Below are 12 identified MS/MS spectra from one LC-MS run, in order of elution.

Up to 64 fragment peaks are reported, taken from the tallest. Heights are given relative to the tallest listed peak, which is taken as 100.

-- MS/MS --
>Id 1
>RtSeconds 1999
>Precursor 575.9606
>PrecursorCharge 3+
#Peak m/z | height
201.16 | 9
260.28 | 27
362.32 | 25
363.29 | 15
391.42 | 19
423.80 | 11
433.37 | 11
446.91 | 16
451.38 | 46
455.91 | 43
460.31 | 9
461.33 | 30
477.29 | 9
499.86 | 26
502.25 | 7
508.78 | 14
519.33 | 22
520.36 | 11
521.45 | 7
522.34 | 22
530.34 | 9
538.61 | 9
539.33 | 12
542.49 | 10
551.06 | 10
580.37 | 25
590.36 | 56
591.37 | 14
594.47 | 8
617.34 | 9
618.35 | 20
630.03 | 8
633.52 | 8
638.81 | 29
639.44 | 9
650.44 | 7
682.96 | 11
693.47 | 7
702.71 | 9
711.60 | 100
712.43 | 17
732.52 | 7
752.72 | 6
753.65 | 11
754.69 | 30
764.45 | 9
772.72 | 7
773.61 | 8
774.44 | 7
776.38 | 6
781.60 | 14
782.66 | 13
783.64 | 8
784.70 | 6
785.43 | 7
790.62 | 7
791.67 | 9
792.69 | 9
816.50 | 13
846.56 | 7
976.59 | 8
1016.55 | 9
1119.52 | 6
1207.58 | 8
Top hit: (itraq8)-GVEPEEFDRTSR
Est. probability: 99%
Mass error: -2.1 ppm | Order not fixed by the main ion series: P4-E5, F7-D8, T10-S11
Peaks accounted for: 363.29 = y3; 519.33 = y4; 260.28 = y4²⁺; 781.60 = y6; 391.42 = y6²⁺; 455.91 = y7²⁺; 633.52 = y10²⁺; 362.32 = b1; 461.33 = b2; 590.36 = b3; 816.50 = b5; 1207.58 = b8; 776.38 = b11²⁺; 502.25 = y4-NH3; 617.34 = y5-NH3; 764.45 = y6-NH3; 446.91 = y7-H2O²⁺; 1119.52 = y9-NH3; 433.37 = a2; 591.37 = b3 M+1

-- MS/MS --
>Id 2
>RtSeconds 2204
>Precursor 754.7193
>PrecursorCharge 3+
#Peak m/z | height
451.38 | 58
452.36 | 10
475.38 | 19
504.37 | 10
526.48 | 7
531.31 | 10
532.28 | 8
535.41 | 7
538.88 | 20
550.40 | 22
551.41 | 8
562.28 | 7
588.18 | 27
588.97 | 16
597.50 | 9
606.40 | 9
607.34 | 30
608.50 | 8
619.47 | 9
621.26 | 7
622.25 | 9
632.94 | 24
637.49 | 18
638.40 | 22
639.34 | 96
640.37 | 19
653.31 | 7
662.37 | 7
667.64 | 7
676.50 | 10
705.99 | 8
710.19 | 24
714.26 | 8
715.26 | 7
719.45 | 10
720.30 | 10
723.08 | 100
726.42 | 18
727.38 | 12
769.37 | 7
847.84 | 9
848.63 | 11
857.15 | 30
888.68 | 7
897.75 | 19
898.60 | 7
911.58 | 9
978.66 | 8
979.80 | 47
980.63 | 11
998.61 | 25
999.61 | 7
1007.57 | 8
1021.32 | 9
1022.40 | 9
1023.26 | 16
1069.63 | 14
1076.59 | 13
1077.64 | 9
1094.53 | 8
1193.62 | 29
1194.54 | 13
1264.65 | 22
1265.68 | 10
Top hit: (itraq8)-GISSDNESVASC(cam)NSVK(itraq8)
Est. probability: 99%
Mass error: -2.6 ppm | Order not fixed by the main ion series: G1-I2, S4-E7, C12-N13
Peaks accounted for: 451.38 = y1; 550.40 = y2; 637.49 = y3; 911.58 = y5; 998.61 = y6; 1069.63 = y7; 535.41 = y7²⁺; 475.38 = b2; 562.28 = b3; 1007.57 = b7; 1094.53 = b8; 1193.62 = b9; 597.50 = b9²⁺; 1264.65 = b10; 632.94 = b10²⁺; 676.50 = b11²⁺; 857.15 = b14²⁺; 1076.59 = b8-H2O; 538.88 = b8-H2O²⁺; 619.47 = y3-H2O or y9-H2O²⁺; 452.36 = y1 M+1; 551.41 = y2 M+1; 999.61 = y6 M+1; 1077.64 = b8-H2O M+1; 1194.54 = b9 M+1; 1265.68 = b10 M+1

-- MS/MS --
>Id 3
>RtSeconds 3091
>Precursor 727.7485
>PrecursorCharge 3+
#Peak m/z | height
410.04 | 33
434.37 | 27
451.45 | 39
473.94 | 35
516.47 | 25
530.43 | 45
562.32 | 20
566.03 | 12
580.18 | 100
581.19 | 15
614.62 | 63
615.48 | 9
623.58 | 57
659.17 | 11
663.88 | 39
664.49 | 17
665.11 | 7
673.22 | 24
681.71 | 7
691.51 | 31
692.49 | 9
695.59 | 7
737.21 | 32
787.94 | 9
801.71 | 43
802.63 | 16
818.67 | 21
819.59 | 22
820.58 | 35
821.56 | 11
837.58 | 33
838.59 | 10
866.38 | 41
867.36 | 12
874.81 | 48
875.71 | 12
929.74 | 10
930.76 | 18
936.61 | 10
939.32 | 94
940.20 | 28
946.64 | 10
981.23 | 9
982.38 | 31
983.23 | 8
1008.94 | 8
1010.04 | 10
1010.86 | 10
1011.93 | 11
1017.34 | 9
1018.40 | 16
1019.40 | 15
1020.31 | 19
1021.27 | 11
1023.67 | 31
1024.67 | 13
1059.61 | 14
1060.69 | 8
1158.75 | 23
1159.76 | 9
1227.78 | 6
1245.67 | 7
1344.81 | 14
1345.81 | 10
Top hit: (itraq8)-ELRDQIVSVQEEK(itraq8)
Est. probability: 99%
Mass error: -1.2 ppm | Order not fixed by the main ion series: L2-D4
Peaks accounted for: 451.45 = y1; 837.58 = y4; 936.61 = y5; 1023.67 = y6; 874.81 = y12²⁺; 434.37 = b1; 410.04 = b4²⁺; 946.64 = b5; 473.94 = b5²⁺; 1059.61 = b6; 530.43 = b6²⁺; 1158.75 = b7; 580.18 = b7²⁺; 1245.67 = b8; 623.58 = b8²⁺; 1344.81 = b9; 673.22 = b9²⁺; 737.21 = b10²⁺; 801.71 = b11²⁺; 866.38 = b12²⁺; 691.51 = y3-H2O; 819.59 = y4-H2O; 820.58 = y4-NH3; 1227.78 = b8-H2O; 614.62 = b8-H2O²⁺; 821.56 = y4-NH3 M+1; 838.59 = y4 M+1; 1024.67 = y6 M+1; 1060.69 = b6 M+1; 1159.76 = b7 M+1; 1345.81 = b9 M+1

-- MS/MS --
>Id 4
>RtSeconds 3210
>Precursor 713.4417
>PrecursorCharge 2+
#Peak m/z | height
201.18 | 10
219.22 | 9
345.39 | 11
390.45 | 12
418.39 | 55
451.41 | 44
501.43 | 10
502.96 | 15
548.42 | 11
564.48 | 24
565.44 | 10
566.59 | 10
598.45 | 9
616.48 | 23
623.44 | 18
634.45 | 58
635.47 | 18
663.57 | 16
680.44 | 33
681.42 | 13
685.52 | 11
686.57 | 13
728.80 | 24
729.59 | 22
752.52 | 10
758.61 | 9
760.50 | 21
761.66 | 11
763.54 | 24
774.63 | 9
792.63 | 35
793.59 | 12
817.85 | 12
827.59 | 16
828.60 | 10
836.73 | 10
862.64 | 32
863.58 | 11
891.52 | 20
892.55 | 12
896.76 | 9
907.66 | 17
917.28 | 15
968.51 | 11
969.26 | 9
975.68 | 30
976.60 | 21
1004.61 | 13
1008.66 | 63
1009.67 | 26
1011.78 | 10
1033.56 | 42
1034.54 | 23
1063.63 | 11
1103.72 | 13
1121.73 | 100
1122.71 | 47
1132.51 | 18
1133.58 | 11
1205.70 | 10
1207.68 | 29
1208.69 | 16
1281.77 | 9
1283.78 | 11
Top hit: (itraq8)-ITDEVLK(itraq8)
Est. probability: 99%
Mass error: -0.8 ppm | Order not fixed by the main ion series: none
Peaks accounted for: 451.41 = y1; 564.48 = y2; 663.57 = y3; 792.63 = y4; 907.66 = y5; 1008.66 = y6; 418.39 = b1; 634.45 = b3; 763.54 = b4; 862.64 = b5; 975.68 = b6; 774.63 = y4-H2O; 501.43 = b2-H2O; 616.48 = b3-H2O; 390.45 = a1; 565.44 = y2 M+1; 635.47 = b3 M+1; 793.59 = y4 M+1; 863.58 = b5 M+1; 976.60 = b6 M+1; 1009.67 = y6 M+1

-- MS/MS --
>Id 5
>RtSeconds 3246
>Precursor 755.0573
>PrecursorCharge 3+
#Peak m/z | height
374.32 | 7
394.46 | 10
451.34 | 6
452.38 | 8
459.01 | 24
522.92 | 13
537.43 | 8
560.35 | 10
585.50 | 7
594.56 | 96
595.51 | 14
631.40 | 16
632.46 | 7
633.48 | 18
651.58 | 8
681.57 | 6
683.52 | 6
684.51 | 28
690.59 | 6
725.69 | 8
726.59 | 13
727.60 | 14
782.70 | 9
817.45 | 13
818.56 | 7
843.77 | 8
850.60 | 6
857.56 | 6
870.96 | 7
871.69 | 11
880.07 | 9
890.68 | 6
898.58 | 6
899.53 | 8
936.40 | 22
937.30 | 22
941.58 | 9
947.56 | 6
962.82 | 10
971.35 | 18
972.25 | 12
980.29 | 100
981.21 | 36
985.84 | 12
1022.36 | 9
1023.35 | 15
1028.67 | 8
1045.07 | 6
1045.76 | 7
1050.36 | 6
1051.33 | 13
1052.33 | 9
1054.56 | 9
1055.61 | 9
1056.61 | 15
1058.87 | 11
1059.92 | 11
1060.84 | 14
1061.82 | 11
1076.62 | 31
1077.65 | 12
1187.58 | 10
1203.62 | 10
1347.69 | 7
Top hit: (itraq8)-SLQEQADAAEERAGSLQR
Est. probability: 99%
Mass error: -0.3 ppm | Order not fixed by the main ion series: E4-Q5, A6-D7, A8-E10, G14-Q17
Peaks accounted for: 560.35 = y5; 631.40 = y6; 394.46 = y7²⁺; 1187.58 = y11; 594.56 = y11²⁺; 880.07 = y16²⁺; 936.40 = y17²⁺; 633.48 = b3; 890.68 = b5; 1076.62 = b7; 1347.69 = b10; 1045.07 = b17²⁺; 898.58 = y8-H2O; 899.53 = y8-NH3; 585.50 = y11-H2O²⁺; 870.96 = y16-H2O²⁺; 459.01 = y8²⁺ or y13³⁺; 632.46 = y6 M+1; 1077.65 = b7 M+1

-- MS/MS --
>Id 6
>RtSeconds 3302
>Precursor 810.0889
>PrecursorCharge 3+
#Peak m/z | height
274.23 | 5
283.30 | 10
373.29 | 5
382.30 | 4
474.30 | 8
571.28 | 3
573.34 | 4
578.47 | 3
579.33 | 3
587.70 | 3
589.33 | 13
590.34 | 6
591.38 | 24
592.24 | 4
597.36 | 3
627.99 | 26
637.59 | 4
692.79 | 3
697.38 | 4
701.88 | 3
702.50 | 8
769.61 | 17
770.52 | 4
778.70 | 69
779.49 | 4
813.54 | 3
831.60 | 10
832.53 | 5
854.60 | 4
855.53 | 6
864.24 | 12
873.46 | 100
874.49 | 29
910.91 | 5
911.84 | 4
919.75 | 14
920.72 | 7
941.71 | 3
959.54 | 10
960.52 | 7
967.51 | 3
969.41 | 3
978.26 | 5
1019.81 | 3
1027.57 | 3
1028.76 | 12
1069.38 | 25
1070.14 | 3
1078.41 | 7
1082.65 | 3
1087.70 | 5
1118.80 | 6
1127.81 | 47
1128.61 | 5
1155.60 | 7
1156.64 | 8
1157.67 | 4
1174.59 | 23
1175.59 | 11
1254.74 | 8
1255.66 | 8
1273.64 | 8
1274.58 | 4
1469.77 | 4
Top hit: (itraq8)-GAGTPGQPGQVSQQELDTVVR
Est. probability: 90%
Mass error: -8.7 ppm | Order not fixed by the main ion series: G1-T4, P5-Q7, P8-G9
Peaks accounted for: 274.23 = y2; 373.29 = y3; 474.30 = y4; 589.33 = y5; 702.50 = y6; 831.60 = y7; 959.54 = y8; 1087.70 = y9; 1174.59 = y10; 1273.64 = y11; 637.59 = y11²⁺; 778.70 = y14²⁺; 919.75 = y17²⁺; 591.38 = b4; 873.46 = b7; 1027.57 = b9; 1155.60 = b10; 578.47 = b10²⁺; 1254.74 = b11; 627.99 = b11²⁺; 1469.77 = b13; 864.24 = b15²⁺; 1028.76 = b18²⁺; 1127.81 = b20²⁺; 571.28 = y5-H2O; 813.54 = y7-H2O; 1156.64 = y10-H2O; 1255.66 = y11-H2O; 769.61 = y14-H2O²⁺; 573.34 = b4-H2O; 590.34 = y5 M+1; 592.24 = b4 M+1; 832.53 = y7 M+1; 874.49 = b7 M+1; 960.52 = y8 M+1; 1157.67 = y10-H2O M+1; 1175.59 = y10 M+1; 1274.58 = y11 M+1

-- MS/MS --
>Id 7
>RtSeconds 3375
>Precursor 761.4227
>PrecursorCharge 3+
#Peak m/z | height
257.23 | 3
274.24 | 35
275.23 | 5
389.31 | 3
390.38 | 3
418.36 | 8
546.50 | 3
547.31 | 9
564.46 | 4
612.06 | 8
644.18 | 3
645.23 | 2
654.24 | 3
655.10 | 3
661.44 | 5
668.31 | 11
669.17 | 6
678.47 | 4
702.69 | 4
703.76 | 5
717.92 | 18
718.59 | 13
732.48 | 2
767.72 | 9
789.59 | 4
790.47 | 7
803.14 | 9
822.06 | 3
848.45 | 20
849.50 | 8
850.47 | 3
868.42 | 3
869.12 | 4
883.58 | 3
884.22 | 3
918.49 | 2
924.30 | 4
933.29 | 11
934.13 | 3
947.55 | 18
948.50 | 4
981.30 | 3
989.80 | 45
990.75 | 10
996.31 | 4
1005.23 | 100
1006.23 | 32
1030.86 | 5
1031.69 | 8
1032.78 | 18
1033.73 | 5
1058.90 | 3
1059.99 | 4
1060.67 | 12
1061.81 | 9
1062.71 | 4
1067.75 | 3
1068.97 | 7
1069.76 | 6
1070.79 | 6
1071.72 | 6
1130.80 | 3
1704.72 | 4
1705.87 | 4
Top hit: (itraq8)-IENEK(itraq8)LVVAC(cam)EDVR
Est. probability: 99%
Mass error: -4.3 ppm | Order not fixed by the main ion series: C10-E11, V13-R14
Peaks accounted for: 274.24 = y2; 389.31 = y3; 678.47 = y5; 848.45 = y7; 947.55 = y8; 1060.67 = y9; 868.42 = y12²⁺; 933.29 = y13²⁺; 418.36 = b1; 547.31 = b2; 661.44 = b3; 790.47 = b4; 612.06 = b5²⁺; 668.31 = b6²⁺; 717.92 = b7²⁺; 767.72 = b8²⁺; 803.14 = b9²⁺; 1005.23 = b12²⁺; 257.23 = y2-NH3; 849.50 = y7 M+1; 948.50 = y8 M+1; 1061.81 = y9 M+1

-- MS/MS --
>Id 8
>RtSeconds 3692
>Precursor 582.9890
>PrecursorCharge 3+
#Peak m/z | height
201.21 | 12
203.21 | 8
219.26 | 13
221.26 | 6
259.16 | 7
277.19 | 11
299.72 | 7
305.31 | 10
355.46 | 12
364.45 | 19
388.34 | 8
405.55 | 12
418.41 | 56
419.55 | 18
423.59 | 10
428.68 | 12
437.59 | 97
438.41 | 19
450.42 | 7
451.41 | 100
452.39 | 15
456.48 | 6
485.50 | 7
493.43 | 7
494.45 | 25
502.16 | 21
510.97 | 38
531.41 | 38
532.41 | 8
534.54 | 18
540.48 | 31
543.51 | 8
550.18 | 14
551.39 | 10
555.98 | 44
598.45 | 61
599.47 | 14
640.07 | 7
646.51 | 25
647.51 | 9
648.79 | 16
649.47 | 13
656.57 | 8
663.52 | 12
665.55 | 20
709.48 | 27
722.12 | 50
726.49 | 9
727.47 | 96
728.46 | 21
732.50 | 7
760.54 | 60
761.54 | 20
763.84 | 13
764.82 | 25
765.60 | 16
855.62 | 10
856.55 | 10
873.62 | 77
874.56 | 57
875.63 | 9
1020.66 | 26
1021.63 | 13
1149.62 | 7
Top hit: (itraq8)-ILDNLM(ox)EM(ox)K(itraq8)
Est. probability: 99%
Mass error: -3.7 ppm | Order not fixed by the main ion series: none
Peaks accounted for: 451.41 = y1; 598.45 = y2; 299.72 = y2²⁺; 727.47 = y3; 364.45 = y3²⁺; 494.45 = y5²⁺; 665.55 = y8²⁺; 418.41 = b1; 531.41 = b2; 646.51 = b3; 760.54 = b4; 873.62 = b5; 437.59 = b5²⁺; 1020.66 = b6; 510.97 = b6²⁺; 1149.62 = b7; 648.79 = b8²⁺; 709.48 = y3-H2O; 485.50 = y5-H2O²⁺; 656.57 = y8-H2O²⁺; 855.62 = b5-H2O; 640.07 = b8-H2O²⁺; 732.50 = a4; 856.55 = y4-H2O or b5-NH3; 419.55 = b1 M+1; 452.39 = y1 M+1; 532.41 = b2 M+1; 599.47 = y2 M+1; 647.51 = b3 M+1; 728.46 = y3 M+1; 761.54 = b4 M+1; 1021.63 = b6 M+1

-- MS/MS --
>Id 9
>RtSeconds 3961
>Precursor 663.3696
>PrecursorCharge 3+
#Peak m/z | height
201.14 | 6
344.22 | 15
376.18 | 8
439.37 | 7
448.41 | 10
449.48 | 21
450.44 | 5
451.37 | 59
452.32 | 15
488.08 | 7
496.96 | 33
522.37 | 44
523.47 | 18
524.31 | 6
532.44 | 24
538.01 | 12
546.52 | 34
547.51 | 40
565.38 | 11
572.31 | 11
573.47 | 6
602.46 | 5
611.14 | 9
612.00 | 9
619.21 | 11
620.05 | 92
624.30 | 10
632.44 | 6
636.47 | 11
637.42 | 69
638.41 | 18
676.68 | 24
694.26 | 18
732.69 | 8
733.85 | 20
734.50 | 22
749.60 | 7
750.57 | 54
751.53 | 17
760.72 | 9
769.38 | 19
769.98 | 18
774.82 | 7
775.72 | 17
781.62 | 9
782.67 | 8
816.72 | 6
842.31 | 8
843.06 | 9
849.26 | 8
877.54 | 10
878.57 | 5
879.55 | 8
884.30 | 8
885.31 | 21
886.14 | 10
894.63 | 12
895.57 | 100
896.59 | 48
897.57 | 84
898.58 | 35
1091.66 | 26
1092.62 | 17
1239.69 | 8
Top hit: (itraq8)-FLESNPVM(ox)IDAK(itraq8)
Est. probability: 99%
Mass error: -2.0 ppm | Order not fixed by the main ion series: F1-L2, E3-S4
Peaks accounted for: 451.37 = y1; 522.37 = y2; 637.42 = y3; 750.57 = y4; 897.57 = y5; 449.48 = y5²⁺; 547.51 = y7²⁺; 565.38 = b2; 781.62 = b4; 895.57 = b5; 448.41 = b5²⁺; 496.96 = b6²⁺; 1091.66 = b7; 546.52 = b7²⁺; 620.05 = b8²⁺; 676.68 = b9²⁺; 733.85 = b10²⁺; 879.55 = y5-H2O; 877.54 = b5-H2O; 769.38 = b11²⁺ or y11²⁺; 523.47 = y2 M+1; 638.41 = y3 M+1; 751.53 = y4 M+1; 896.59 = b5 M+1; 898.58 = y5 M+1; 1092.62 = b7 M+1

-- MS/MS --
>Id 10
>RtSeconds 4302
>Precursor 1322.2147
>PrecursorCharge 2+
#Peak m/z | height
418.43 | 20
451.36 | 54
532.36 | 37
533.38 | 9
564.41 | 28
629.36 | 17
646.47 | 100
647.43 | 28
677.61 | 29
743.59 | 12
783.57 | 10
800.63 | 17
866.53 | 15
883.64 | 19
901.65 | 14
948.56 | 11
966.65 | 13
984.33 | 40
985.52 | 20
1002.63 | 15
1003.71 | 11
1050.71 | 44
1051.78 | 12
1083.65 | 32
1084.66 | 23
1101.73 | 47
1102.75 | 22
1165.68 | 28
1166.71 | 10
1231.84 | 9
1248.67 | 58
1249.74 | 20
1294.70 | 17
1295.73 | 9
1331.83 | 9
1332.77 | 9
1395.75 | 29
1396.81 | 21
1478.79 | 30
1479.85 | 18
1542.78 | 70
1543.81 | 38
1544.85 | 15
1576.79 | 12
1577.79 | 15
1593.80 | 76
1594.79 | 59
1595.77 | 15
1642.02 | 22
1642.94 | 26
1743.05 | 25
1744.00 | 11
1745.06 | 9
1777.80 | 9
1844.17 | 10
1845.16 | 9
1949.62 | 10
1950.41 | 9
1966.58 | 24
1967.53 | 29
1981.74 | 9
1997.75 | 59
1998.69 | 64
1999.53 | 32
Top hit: (itraq8)-LNNPGTTVFTEDC(cam)NVLLK(itraq8)
Est. probability: 99%
Mass error: -1.9 ppm | Order not fixed by the main ion series: G5-T6, C13-V15
Peaks accounted for: 451.36 = y1; 564.41 = y2; 677.61 = y3; 1050.71 = y6; 1165.68 = y7; 1294.70 = y8; 1395.75 = y9; 1542.78 = y10; 1642.02 = y11; 1743.05 = y12; 418.43 = b1; 532.36 = b2; 646.47 = b3; 743.59 = b4; 901.65 = b6; 1002.63 = b7; 1101.73 = b8; 1248.67 = b9; 1478.79 = b11; 1593.80 = b12; 629.36 = b3-NH3; 783.57 = b5-NH3; 883.64 = b6-H2O; 1083.65 = b8-H2O; 1331.83 = b10-H2O; 1576.79 = b12-NH3; 533.38 = b2 M+1; 647.43 = b3 M+1; 1003.71 = b7 M+1; 1051.78 = y6 M+1; 1102.75 = b8 M+1; 1166.71 = y7 M+1; 1249.74 = b9 M+1; 1295.73 = y8 M+1; 1396.81 = y9 M+1; 1479.85 = b11 M+1; 1543.81 = y10 M+1; 1594.79 = b12 M+1; 1642.94 = y11 M+1; 1744.00 = y12 M+1

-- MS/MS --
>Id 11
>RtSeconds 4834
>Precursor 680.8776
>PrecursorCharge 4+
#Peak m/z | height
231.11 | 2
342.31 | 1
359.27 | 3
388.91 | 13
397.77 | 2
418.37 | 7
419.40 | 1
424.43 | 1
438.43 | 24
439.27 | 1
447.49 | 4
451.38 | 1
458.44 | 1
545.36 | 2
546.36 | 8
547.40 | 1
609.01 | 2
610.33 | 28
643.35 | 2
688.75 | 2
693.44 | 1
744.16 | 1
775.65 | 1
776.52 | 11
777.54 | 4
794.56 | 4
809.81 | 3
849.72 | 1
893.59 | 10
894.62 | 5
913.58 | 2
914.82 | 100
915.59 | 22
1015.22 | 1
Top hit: (itraq8)-IQFTVPLLEPHLDPEAAEQIR
Est. probability: 90%
Mass error: -1.4 ppm | Order not fixed by the main ion series: P6-L7, L8-R21
Peaks accounted for: 809.81 = y14²⁺; 914.82 = y16²⁺; 610.33 = y16³⁺; 418.37 = b1; 546.36 = b2; 693.44 = b3; 794.56 = b4; 397.77 = b4²⁺; 893.59 = b5; 447.49 = b5²⁺; 776.52 = b4-H2O; 388.91 = b4-H2O²⁺; 438.43 = b5-H2O²⁺; 419.40 = b1 M+1; 547.40 = b2 M+1; 894.62 = b5 M+1

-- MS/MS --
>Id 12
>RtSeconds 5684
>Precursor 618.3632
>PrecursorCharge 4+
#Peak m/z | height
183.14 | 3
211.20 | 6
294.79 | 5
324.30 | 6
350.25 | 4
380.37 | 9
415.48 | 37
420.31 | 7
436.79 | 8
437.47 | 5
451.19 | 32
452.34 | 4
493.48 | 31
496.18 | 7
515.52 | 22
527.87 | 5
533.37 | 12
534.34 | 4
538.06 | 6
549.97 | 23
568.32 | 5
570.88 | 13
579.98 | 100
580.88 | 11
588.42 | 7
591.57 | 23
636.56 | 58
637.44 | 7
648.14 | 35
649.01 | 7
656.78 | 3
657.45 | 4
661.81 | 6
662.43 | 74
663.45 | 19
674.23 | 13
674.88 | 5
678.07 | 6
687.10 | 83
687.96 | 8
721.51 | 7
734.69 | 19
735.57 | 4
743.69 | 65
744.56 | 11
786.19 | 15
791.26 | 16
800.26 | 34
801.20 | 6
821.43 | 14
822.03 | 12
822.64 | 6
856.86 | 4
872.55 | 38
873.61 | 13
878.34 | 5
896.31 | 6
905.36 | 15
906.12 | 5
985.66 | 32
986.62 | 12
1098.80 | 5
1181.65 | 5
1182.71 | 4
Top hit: (itraq8)-DLEPLILTIEEAIQHK(itraq8)
Est. probability: 99%
Mass error: -2.7 ppm | Order not fixed by the main ion series: none
Peaks accounted for: 451.19 = y1; 588.42 = y2; 294.79 = y2²⁺; 415.48 = y4²⁺; 579.98 = y7²⁺; 636.56 = y8²⁺; 687.10 = y9²⁺; 743.69 = y10²⁺; 800.26 = y11²⁺; 856.86 = y12²⁺; 905.36 = y13²⁺; 420.31 = b1; 533.37 = b2; 662.43 = b3; 380.37 = b4²⁺; 872.55 = b5; 436.79 = b5²⁺; 985.66 = b6; 493.48 = b6²⁺; 1098.80 = b7; 549.97 = b7²⁺; 721.51 = b10²⁺; 786.19 = b11²⁺; 821.43 = b12²⁺; 878.34 = b13²⁺; 734.69 = y10-H2O²⁺; 791.26 = y11-H2O²⁺; 591.57 = b8-H2O²⁺; 648.14 = b9-H2O²⁺; 515.52 = y6²⁺ or b2-H2O; 452.34 = y1 M+1; 534.34 = b2 M+1; 663.45 = b3 M+1; 873.61 = b5 M+1; 986.62 = b6 M+1

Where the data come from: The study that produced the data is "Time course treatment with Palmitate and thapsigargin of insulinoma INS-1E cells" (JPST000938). The sample was taken from Rattus rattus. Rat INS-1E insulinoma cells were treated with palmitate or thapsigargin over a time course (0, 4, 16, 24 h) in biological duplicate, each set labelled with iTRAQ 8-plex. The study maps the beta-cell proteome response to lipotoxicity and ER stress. Experimental condition: material: INS-1E insulinoma cells; strain: INS-1E. The digest was prepared with trypsin. The spectra come from LTQ Orbitrap Velos, and fragmentation was by CID. Fragment m/z values are accurate only to about 0.5.